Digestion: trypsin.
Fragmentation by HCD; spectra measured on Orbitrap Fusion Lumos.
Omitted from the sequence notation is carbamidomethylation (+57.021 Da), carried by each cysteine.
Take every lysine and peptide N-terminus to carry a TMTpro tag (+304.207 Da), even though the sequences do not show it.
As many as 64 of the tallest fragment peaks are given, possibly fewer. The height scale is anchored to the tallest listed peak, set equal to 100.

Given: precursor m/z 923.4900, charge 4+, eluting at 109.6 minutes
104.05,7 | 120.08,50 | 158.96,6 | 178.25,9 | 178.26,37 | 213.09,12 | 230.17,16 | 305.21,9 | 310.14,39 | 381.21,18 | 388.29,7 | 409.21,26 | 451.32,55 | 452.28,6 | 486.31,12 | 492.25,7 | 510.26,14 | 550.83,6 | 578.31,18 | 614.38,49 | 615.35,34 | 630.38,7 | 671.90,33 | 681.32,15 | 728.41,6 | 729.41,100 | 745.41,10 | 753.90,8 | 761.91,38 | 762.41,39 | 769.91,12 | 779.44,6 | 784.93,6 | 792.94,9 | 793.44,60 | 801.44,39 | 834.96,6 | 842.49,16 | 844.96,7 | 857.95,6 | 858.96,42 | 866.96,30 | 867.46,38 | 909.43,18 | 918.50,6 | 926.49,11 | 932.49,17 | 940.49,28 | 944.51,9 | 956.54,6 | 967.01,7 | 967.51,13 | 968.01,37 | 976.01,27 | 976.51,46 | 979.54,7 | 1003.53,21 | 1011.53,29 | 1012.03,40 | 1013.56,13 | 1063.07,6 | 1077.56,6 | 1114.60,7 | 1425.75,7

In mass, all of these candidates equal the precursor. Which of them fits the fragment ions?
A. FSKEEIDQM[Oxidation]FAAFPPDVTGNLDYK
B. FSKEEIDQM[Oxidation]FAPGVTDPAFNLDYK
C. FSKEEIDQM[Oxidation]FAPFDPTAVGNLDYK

Answer: A
A count of matched b and y ions gives 19 for A, 14 for B and 15 for C.

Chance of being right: 99%
Fragment assignments: 451.32 is y(1) | 614.38 is y(2) | 729.41 is y(3) | 842.49 is y(4) | 956.54 is y(5) | 1013.56 is y(6) | 1114.60 is y(7) | 1425.75 is y(10) | 761.91 is y(11)^2 | 452.28 is b(1) | 486.31 is b(3)^2 | 550.83 is b(4)^2 | 615.35 is b(5)^2 | 671.90 is b(6)^2 | 793.44 is b(8)^2 | 866.96 is b(9)^2 | 940.49 is b(10)^2 | 976.01 is b(11)^2 | 1011.53 is b(12)^2 | 784.93 is b(8)-NH3^2 | 857.95 is b(9)-H2O^2 | 967.01 is b(11)-H2O^2 | 213.09 is int. PD | 310.14 is int. PPD | 409.21 is int. PPDV | 510.26 is int. PPDVT | 104.05 is imm M | 120.08 is imm F | 305.21 is whole tag | 762.41 is y(11)^2 isotope | 867.46 is b(9)^2 isotope | 967.51 is b(11)-H2O^2 isotope | 976.51 is b(11)^2 isotope | 1012.03 is b(12)^2 isotope